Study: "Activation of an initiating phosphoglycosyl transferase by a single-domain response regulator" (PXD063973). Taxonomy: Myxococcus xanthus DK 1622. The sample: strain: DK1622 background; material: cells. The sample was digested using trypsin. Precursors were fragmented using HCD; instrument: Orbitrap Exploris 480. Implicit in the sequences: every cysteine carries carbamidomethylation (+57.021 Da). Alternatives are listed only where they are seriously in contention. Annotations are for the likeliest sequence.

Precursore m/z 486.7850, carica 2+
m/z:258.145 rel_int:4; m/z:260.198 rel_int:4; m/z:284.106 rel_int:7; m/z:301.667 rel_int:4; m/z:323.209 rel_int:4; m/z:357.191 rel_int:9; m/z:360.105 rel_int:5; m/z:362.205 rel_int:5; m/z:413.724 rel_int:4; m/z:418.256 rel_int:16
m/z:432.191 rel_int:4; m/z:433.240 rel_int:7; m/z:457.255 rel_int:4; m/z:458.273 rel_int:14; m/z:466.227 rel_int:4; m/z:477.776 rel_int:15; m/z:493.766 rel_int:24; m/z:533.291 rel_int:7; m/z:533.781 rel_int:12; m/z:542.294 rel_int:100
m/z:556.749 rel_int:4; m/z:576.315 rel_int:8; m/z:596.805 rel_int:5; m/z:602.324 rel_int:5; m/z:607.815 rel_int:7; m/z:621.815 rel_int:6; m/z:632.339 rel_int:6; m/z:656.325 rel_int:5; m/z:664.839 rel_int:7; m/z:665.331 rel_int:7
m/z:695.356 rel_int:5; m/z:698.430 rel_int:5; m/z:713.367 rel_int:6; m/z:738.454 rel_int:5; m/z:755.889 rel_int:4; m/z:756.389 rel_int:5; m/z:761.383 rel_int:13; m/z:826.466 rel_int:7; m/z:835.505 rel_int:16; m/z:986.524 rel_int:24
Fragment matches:
260.20,y2 +LK
738.45,y6
835.51,y7 +P
418.26,y7++
576.32,b5
357.19,b6++ +H
826.47,b7 +L
477.78,prec-H2O++
Plausible peptides:
- HPVIEHLK (prob. 0.99)
PTMs: none | Formula: C45H73N13O11 | Explained intensity: 20% | Bond coverage: 5 of 7 | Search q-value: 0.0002 | Source protein: Chaperone protein HtpG (htpG, Q1CZI7) | Position in protein: 580-587 | Species: Myxococcus xanthus
Probably co-isolated: MNMPPKEAQASQK (3+), giving y3 362.21, y4 433.24, y6 632.34, y7 761.38, y9 986.52